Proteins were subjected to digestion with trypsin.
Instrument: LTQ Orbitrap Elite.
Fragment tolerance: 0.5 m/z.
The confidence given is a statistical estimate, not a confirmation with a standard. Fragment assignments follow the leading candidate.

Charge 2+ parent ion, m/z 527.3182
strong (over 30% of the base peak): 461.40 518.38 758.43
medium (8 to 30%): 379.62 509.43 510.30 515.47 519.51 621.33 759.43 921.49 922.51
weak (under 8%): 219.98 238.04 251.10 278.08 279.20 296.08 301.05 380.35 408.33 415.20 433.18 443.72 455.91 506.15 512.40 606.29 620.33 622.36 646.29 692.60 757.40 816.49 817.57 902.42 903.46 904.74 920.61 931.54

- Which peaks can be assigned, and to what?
  y2 +SK(+4): 238.04
y4 +GL: 408.33
y6 +NV: 621.33
y7 +H: 758.43
y7^2: 379.62
y8 +Y: 921.49
y8^2: 461.40
b2 +K(+4)Y: 296.08
b3 +H: 433.18
b5 +NV: 646.29
b7 +GL: 816.49
b2-H2O: 278.08
b2-NH3: 279.20
b3-H2O: 415.20
precursor-H2O^2: 518.38
y6 isotope: 622.36
y7 isotope: 759.43
b7 isotope: 817.57
y8 isotope: 922.51

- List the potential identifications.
  K(+4)YHNVGLSK(+4)
Posterior probability: 99%
Other candidates: nothing close

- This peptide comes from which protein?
  Heterogeneous nuclear ribonucleoprotein D0 (HNRNPD, Q14103), residues 243 to 251.

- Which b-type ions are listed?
  b2, b3, b5 and b7.

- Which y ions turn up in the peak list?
  y2, y4, y6, y7 and y8.